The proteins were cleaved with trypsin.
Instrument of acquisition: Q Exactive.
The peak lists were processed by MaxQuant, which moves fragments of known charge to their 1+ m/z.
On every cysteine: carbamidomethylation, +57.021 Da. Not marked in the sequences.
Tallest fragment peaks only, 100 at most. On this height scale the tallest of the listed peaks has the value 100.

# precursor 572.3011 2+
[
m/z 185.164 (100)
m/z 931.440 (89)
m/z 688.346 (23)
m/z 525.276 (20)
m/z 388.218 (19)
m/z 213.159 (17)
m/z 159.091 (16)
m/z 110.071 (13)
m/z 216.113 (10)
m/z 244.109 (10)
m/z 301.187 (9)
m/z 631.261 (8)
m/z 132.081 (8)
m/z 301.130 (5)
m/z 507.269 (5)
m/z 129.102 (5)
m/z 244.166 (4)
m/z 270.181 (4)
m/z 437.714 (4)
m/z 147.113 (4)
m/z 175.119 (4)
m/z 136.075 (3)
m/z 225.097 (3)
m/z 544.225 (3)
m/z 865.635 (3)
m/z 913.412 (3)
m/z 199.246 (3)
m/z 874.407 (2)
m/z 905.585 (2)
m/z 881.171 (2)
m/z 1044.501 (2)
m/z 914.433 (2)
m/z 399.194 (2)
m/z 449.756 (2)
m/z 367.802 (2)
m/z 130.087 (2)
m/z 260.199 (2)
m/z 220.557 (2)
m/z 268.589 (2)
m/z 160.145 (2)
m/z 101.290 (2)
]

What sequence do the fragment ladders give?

The neutral mass calculated from the precursor m/z 572.3011 and charge 2+ is 1142.588 Da.

y ions: C-terminus first, starting mass water plus a proton (19.018):
y1 147.113: +128.095 = K
y2 244.166: +97.053 = P
y3 301.187: +57.021 = G
y4 388.218: +87.031 = S
y5 525.276: +137.058 = H
y6 688.346: +163.070 = Y
y7 874.407: +186.061 = W
y8 931.440: +57.033 = G
The gap from the last y ion to the whole peptide (MH+) is 212.15, which corresponds to possibly L/I + V

b ladder, read from the N-terminal end, beginning with a proton (1.007):
b2 213.159: +212.152 = possibly L/I + V
b3 270.181: +57.022 = G

The steps fix <212.152>GWYHSGPK, where a mass stands for residues that they leave open.

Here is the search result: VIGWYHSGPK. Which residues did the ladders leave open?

212.152: VI, 212.152 by calculation
The peptide's calculated mass is 1142.587 Da.

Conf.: 0.99
Interpreted peaks: Imm-H = 110.07 | y1-H2O = 129.10 | y1-NH3 = 130.09 | Imm-Y = 136.08 | y1 = 147.11 | Imm-W = 159.09 | a2 = 185.16 | b2 = 213.16 | int GW-CO = 216.11 | int HS = 225.10 | int GW = 244.11 | y2 = 244.17 | b3 = 270.18 | int YH = 301.13 | y3 = 301.19 | y4 = 388.22 | y7²⁺ = 437.71 | y5-H2O = 507.27 | y5 = 525.28 | int GWYH = 544.23 | y6 = 688.35 | y7 = 874.41 | y8 = 931.44